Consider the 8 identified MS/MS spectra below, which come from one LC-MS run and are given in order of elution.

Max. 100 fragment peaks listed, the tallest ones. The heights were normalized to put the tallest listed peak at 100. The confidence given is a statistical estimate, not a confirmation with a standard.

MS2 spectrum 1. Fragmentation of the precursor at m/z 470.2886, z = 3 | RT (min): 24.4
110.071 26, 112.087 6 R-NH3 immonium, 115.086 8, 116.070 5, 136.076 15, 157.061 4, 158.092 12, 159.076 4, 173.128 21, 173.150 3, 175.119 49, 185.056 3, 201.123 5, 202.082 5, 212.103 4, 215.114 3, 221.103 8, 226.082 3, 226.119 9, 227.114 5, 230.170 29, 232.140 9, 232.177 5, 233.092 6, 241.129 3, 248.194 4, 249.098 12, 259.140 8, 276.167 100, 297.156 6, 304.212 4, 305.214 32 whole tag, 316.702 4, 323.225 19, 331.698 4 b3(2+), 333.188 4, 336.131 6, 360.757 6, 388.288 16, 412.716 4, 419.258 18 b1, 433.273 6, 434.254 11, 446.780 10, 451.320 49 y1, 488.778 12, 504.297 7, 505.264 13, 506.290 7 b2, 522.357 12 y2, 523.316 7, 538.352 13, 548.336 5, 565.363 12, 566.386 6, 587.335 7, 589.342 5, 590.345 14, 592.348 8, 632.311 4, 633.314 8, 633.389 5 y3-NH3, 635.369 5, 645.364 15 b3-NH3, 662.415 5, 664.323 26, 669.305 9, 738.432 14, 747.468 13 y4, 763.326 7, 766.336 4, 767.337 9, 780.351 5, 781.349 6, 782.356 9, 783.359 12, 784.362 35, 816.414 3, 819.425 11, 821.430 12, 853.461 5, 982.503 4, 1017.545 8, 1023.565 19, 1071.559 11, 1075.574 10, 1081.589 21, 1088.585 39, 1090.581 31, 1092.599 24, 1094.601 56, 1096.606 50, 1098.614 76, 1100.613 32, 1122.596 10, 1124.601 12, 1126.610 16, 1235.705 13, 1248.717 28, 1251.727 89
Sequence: [TMTpro]-NSRPQAK[TMTpro]
Est. probability: 90%

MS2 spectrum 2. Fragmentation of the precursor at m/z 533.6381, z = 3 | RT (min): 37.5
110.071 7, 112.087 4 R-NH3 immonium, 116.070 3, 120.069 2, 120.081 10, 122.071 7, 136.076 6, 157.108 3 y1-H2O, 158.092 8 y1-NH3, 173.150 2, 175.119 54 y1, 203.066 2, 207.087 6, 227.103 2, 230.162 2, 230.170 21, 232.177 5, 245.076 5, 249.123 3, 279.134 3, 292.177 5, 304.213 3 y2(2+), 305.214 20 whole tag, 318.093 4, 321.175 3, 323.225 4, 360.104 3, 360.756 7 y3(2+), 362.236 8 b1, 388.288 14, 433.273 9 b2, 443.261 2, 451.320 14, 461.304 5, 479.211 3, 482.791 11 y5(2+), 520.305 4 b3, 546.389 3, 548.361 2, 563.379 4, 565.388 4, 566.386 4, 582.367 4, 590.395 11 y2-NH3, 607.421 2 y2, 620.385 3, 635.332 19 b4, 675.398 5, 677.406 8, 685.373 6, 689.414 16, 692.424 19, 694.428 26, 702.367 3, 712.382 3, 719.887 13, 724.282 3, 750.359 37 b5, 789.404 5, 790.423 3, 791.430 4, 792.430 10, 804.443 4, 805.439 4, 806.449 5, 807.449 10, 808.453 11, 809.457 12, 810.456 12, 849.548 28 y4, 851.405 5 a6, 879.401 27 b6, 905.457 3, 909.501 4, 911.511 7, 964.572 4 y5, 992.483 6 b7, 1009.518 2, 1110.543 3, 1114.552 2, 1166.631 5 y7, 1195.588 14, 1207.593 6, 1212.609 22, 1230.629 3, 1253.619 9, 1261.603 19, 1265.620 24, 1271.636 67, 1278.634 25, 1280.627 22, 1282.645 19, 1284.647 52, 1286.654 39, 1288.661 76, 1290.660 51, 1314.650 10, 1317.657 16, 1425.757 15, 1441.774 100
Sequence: [TMTpro]-GASDDEIK[TMTpro]R
Est. probability: 99%

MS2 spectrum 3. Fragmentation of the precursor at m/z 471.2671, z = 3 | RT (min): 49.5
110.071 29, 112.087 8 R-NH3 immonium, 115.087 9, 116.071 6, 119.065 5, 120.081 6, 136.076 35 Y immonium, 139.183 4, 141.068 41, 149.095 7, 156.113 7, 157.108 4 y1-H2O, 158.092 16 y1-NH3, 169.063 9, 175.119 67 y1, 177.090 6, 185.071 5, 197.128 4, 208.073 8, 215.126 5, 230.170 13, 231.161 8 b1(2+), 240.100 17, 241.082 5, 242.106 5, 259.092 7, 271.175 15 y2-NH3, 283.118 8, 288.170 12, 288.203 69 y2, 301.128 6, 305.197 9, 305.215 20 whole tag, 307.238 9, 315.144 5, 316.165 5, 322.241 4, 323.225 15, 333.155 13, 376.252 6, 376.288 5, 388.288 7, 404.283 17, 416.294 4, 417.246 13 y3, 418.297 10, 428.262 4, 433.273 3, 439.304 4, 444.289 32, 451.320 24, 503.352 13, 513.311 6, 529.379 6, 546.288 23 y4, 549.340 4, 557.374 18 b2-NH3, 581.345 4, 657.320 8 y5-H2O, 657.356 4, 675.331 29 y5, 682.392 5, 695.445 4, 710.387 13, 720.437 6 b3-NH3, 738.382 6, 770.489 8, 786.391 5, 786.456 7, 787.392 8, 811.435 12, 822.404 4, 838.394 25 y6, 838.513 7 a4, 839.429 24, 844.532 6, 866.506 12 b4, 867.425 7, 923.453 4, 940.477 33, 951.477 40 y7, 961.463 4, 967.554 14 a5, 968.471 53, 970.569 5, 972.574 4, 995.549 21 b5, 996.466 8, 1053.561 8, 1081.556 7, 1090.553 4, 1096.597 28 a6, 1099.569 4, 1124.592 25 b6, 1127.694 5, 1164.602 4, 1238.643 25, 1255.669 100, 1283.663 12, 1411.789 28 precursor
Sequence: [TMTpro]-RLYEEEIR
Est. probability: 99%

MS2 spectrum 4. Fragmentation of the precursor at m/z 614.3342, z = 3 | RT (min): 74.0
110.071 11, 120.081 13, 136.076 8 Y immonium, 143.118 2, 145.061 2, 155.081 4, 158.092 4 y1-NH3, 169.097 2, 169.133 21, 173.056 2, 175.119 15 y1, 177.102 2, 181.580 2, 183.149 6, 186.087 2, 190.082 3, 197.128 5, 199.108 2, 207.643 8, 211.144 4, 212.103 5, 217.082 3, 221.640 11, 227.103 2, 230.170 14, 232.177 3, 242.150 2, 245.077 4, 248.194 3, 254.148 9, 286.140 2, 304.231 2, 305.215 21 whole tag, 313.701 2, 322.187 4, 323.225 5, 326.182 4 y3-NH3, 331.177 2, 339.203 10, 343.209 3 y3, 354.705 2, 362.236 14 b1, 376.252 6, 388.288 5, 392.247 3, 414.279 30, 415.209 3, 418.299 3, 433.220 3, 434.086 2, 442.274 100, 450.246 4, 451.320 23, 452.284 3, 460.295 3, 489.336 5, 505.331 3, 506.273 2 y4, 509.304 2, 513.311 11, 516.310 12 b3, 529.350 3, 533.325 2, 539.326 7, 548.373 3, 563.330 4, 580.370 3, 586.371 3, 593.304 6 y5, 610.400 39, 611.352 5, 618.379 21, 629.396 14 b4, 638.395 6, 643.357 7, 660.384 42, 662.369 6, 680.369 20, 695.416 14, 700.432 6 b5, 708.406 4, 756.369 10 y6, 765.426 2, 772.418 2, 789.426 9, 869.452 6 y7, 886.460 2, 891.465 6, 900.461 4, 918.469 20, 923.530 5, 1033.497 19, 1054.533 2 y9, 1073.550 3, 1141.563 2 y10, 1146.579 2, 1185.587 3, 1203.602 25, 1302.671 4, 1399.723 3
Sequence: [TMTpro]-GPGLASGQLYSYPAR
Est. probability: 90%

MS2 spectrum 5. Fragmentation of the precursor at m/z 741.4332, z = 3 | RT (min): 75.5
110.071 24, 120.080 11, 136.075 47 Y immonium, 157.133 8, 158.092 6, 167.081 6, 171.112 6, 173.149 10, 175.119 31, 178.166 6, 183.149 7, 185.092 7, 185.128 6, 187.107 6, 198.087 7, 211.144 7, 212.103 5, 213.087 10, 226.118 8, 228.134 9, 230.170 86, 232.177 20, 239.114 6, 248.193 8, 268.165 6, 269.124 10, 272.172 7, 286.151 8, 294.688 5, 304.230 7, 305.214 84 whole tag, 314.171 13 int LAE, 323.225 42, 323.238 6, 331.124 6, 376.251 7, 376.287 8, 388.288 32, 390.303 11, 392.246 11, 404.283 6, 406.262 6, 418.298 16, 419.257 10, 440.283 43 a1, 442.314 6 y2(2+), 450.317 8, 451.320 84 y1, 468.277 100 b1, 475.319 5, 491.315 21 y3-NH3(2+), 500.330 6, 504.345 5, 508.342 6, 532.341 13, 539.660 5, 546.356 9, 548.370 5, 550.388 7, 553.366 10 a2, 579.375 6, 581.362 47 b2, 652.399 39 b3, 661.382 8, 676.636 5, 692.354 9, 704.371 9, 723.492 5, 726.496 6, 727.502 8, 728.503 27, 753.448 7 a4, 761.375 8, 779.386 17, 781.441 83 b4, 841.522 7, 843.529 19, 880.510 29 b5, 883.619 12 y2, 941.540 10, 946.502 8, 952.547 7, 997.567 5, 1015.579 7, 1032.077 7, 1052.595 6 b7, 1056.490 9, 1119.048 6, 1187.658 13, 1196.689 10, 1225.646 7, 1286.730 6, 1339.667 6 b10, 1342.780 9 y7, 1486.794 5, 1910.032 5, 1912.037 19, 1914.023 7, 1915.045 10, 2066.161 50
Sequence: [TMTpro]-YLAEVATGDDK[TMTpro]K[TMTpro]
Est. probability: 99%

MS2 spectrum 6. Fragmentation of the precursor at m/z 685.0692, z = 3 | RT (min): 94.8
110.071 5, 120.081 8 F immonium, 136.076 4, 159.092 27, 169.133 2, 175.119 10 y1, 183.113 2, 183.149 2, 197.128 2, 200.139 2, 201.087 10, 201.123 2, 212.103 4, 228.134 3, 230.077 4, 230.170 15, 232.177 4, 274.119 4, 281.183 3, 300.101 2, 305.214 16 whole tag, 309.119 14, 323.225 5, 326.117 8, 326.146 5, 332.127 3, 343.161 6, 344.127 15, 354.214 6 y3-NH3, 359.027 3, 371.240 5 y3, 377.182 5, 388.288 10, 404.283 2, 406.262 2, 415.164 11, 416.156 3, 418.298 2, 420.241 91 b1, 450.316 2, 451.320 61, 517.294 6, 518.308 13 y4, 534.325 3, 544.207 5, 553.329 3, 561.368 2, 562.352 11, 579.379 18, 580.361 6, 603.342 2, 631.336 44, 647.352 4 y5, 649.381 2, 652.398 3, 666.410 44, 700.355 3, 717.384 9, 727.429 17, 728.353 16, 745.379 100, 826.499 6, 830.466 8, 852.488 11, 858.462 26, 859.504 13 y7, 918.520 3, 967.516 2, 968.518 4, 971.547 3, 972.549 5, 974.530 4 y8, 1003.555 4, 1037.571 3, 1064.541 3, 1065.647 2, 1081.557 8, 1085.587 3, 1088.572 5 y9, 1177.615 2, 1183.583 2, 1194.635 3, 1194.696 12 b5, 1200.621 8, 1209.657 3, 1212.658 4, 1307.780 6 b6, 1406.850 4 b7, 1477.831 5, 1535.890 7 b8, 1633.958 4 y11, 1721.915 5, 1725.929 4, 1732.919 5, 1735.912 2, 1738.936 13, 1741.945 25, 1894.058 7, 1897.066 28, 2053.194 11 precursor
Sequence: [TMTpro]-DK[TMTpro]INDLVEFPVR
Est. probability: 99%
Another precursor seems to contribute: [TMTpro]-DPNNLLNDWSQK[TMTpro], charge 3, m/z 684.70; its peaks: 451.320 -> y1 | 517.294 -> b2 | 579.379 -> y2 | 631.336 -> b3 | 666.410 -> y3 | 745.379 -> b4 | 852.488 -> y4 | 858.462 -> b5 | 967.516 -> y5 | 971.547 -> b6 | 1081.557 -> y6 | 1085.587 -> b7 | 1194.635 -> y7 | 1200.621 -> b8

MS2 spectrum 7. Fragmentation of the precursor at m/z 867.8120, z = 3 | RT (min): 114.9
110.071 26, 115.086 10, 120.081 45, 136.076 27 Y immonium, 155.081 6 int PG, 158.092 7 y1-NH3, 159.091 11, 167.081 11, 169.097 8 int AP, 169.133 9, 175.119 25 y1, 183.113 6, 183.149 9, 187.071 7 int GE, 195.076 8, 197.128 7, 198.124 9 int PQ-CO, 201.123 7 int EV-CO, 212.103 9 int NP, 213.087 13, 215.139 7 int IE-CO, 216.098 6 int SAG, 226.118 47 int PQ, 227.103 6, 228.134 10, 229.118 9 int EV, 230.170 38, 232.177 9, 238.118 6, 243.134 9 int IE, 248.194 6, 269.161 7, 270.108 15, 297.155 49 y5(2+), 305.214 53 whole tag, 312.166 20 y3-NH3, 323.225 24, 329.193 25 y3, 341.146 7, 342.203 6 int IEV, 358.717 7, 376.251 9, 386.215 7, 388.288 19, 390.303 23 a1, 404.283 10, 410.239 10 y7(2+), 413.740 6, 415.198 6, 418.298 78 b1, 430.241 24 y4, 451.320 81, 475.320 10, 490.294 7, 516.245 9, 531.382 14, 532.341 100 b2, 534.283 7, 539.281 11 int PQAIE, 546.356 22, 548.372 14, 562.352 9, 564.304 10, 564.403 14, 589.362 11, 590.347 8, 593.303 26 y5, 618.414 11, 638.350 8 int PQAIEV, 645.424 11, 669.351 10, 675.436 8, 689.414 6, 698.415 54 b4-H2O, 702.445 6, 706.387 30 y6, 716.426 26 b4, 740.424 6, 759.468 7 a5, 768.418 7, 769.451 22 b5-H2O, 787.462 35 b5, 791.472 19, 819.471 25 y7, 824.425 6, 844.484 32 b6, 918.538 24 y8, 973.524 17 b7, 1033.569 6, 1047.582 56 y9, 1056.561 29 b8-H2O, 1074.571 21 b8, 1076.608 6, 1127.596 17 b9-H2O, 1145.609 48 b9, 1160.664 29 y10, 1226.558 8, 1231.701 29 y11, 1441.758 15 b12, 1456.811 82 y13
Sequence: [TMTpro]-INPSAGETAPQAIEVLLYTPGR
Est. probability: 99%

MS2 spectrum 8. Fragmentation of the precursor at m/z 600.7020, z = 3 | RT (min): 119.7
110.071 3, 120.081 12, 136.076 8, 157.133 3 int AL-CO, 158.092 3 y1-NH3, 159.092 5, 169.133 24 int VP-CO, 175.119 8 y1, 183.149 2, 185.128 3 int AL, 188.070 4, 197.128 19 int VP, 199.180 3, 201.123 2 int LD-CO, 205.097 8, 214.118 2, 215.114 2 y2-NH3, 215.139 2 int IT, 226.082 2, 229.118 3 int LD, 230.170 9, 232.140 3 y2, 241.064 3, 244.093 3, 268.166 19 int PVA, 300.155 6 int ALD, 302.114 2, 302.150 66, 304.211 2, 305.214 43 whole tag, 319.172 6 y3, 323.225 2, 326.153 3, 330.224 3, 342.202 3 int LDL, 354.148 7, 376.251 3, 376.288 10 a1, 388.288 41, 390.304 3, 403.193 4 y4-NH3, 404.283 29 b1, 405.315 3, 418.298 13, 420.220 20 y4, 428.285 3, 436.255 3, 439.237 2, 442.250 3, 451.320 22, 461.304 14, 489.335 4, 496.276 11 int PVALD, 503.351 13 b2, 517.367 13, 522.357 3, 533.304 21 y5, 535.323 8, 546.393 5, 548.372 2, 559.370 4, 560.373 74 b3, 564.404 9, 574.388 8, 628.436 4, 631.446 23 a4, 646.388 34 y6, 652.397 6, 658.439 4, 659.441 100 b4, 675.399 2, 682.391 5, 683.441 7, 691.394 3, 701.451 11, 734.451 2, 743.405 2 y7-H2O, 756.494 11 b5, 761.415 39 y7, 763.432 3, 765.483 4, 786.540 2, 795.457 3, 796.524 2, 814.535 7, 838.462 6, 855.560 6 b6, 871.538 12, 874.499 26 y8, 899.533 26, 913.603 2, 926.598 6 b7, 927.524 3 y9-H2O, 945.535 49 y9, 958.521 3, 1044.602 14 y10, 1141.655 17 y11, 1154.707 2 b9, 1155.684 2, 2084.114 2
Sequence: [TMTpro]-VVGVPVALDLITSGR
Est. probability: 99%

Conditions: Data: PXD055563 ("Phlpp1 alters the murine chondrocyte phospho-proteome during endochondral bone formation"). Organism of origin: Mus musculus. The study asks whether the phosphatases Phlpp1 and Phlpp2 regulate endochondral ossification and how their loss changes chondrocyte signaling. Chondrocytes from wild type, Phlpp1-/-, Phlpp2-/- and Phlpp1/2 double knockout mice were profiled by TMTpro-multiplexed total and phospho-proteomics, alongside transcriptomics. Experimental condition: material: chondrocytes; extract: total protein (unenriched); fraction: 07. The digesting enzyme was trypsin. The mass spectrometer used for acquisition was Orbitrap Fusion Lumos.